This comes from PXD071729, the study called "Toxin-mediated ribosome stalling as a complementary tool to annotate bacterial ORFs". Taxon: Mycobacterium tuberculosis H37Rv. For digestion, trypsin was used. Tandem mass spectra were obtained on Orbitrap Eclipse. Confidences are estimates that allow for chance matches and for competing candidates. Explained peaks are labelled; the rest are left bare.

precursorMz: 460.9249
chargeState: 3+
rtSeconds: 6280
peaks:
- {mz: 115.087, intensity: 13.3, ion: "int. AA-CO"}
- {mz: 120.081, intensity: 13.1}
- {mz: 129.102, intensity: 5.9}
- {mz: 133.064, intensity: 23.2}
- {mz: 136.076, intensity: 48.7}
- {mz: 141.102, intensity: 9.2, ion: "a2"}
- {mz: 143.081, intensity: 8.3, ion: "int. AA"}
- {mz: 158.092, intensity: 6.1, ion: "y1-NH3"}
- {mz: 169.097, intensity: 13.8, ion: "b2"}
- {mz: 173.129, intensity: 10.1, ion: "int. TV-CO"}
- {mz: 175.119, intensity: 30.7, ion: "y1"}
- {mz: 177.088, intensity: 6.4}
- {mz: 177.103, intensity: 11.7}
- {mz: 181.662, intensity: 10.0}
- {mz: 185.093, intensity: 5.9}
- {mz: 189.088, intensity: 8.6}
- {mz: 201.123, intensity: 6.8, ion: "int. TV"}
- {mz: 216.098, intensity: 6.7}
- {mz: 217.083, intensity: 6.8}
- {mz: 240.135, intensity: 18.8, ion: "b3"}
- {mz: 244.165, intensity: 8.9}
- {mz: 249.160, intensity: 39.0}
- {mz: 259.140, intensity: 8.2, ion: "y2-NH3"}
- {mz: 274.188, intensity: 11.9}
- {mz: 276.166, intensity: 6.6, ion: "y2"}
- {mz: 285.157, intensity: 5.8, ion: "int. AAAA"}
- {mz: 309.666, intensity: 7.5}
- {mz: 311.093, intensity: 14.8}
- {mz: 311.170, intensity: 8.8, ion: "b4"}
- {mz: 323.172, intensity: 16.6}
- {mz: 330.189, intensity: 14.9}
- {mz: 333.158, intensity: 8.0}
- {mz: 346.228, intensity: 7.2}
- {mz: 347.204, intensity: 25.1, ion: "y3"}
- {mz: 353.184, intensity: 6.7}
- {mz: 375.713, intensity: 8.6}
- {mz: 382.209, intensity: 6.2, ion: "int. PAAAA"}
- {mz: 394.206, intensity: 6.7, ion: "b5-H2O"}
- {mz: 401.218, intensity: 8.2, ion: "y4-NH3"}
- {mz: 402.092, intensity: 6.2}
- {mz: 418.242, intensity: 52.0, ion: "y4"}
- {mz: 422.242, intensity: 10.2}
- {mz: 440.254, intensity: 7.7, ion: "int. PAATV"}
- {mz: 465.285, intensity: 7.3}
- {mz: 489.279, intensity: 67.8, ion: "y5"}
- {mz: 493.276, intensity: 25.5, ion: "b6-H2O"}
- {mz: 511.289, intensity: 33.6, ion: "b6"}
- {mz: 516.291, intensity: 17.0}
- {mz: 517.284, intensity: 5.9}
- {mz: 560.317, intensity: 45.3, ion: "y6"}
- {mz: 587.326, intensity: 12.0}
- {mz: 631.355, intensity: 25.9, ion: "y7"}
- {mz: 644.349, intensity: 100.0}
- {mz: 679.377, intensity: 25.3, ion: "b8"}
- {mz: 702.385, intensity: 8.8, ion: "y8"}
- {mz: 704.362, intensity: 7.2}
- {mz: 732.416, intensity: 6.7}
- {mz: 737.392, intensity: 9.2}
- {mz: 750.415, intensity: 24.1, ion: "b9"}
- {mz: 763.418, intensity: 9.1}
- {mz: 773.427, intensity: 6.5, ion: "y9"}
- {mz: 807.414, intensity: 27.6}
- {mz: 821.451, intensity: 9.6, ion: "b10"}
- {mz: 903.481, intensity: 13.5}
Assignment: APAATVPAAAAAAATR, probability 99%
Modified residues: none
Chemical formula: C59H101N19O19
Calculated monoisotopic mass: 1379.7521 Da
Bond coverage: 13 of 15
From protein: PPE family protein PPE4 (PPE4, P9WI43)
Species: Mycobacterium tuberculosis
Neutral mass: 1379.753 Da